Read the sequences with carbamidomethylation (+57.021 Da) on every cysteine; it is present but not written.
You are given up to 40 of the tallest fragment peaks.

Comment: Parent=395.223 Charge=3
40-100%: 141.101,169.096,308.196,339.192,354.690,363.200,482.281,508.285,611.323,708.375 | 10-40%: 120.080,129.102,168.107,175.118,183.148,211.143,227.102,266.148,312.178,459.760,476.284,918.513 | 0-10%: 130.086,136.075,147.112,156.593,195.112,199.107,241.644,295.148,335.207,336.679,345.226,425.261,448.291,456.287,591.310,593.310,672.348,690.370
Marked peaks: [(175.118, "y1"), (312.178, "y2"), (156.593, "y2^2"), (425.261, "y3"), (482.281, "y4"), (241.644, "y4^2"), (611.323, "y5"), (708.375, "y6"), (354.690, "y6^2"), (918.513, "y8"), (459.760, "y8^2"), (508.285, "y9^2"), (339.192, "y9^3"), (169.096, "b2"), (266.148, "b3"), (363.200, "b4"), (476.284, "b5"), (295.148, "y2-NH3"), (593.310, "y5-H2O"), (690.370, "y6-H2O"), (141.101, "a2"), (335.207, "a4"), (448.291, "a5"), (183.148, "internal PL-CO"), (195.112, "internal PP"), (199.107, "internal PE-CO"), (211.143, "internal PL"), (227.102, "internal PE"), (308.196, "internal PPL"), (591.310, "internal PPLPEG")]
Putative peptide: PAPPLPEGLHR (confidence 99%)
Molecular formula: C54H86N16O14
Cleavages seen: 9 of 10
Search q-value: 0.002
Protein match: GHMP kinase C-terminal domain-containing protein (mvk-1, A0A8S4QB65)
Position in protein: 283-293
Taxon: Caenorhabditis elegans
Observed mass: 1182.647 Da
Stretches of unproven order: P1-A2

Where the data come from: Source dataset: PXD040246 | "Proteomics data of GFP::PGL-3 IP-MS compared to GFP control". The sample originates from Caenorhabditis elegans. Conditions of this sample: material: embryos; treatment: heat stress (26 °C); extract: GFP-Trap immunoprecipitation. Proteins were digested with trypsin. Note that the data were acquired on Orbitrap Exploris 480 with HCD fragmentation.